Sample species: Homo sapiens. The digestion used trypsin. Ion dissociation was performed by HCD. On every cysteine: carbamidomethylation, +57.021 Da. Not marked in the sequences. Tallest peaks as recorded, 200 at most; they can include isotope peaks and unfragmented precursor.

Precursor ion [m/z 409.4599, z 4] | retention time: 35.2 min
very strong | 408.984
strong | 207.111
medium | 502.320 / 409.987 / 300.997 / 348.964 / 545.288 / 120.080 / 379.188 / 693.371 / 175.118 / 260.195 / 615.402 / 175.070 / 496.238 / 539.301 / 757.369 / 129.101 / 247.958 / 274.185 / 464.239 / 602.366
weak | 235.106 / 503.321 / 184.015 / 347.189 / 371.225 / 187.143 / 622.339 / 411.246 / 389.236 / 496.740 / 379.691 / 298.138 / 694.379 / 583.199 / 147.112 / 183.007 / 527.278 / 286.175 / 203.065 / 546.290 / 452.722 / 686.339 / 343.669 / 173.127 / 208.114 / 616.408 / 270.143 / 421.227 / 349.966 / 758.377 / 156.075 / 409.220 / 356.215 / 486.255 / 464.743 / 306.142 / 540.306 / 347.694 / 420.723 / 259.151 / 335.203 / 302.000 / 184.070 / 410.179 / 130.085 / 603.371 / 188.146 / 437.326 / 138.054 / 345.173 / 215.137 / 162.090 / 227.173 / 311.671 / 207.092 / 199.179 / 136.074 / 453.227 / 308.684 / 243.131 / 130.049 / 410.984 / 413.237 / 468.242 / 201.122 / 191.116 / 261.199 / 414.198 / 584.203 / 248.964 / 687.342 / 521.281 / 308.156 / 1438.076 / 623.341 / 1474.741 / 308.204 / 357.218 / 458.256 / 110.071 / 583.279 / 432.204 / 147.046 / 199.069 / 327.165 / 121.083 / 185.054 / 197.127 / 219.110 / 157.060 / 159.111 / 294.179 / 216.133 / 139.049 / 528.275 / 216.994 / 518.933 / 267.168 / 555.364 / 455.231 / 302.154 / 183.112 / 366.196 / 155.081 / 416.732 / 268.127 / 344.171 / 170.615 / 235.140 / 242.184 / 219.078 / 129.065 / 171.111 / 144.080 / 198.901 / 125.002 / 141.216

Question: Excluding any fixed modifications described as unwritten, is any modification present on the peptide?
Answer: Yes. Modification entry: oxidation on M10.

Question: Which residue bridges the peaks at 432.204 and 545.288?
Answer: The separation is 113.084, consistent with leucine or isoleucine (L/I) at residue mass 113.084.

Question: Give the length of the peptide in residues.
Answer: It has 14 residues.

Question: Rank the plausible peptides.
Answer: SKESLVSFAM(+15.99)QHVR (firm)

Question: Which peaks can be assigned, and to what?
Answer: 545.288 = b5 | 120.080 = imm. F | 379.188 = y6²⁺ | 693.371 = y6-CH4SO | 175.118 = y1 | 496.238 = y8²⁺ | 539.301 = y4 | 757.369 = y6 | 274.185 = y2 | 464.239 = y8-CH4SO²⁺ | 347.189 = y6-CH4SO²⁺ | 622.339 = y5-CH4SO | 411.246 = y3 | 496.740 = y8²⁺ M+1 | 379.691 = y6²⁺ M+1 | 694.379 = y6-CH4SO M+1 | 527.278 = b5-H2O | 546.290 = b5 M+1 | 452.722 = y7²⁺ | 686.339 = y5 | 343.669 = y5²⁺ | 758.377 = y6 M+1 | 464.743 = y8-CH4SO²⁺ M+1 | 306.142 = internal-SFA | 540.306 = y4 M+1 | 347.694 = y6-CH4SO²⁺ M+1 | 420.723 = y7-CH4SO²⁺ | 345.173 = b3 | 311.671 = y5-CH4SO²⁺ | 453.227 = y7²⁺ M+1 | 414.198 = b4-H2O | 687.342 = y5 M+1 | 623.341 = y5-CH4SO M+1 | 458.256 = internal-KESL | 110.071 = imm. H | 432.204 = b4 | 327.165 = b3-H2O | 121.083 = imm. F M+1 | 216.133 = b2 | 302.154 = y7³⁺ | 366.196 = b7²⁺ | 344.171 = y5²⁺ M+1

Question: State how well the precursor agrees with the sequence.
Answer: The error is -8.6 ppm relative to the theoretical m/z of 409.4634.

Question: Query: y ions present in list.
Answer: y1, y2, y3, y4, y5, y6, y7 and y8.

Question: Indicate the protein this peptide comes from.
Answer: DnaJ homolog subfamily C member 10 (DNAJC10, Q8IXB1), residues 221 to 234.

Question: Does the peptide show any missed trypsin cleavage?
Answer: Number missed: 1, directly after K2.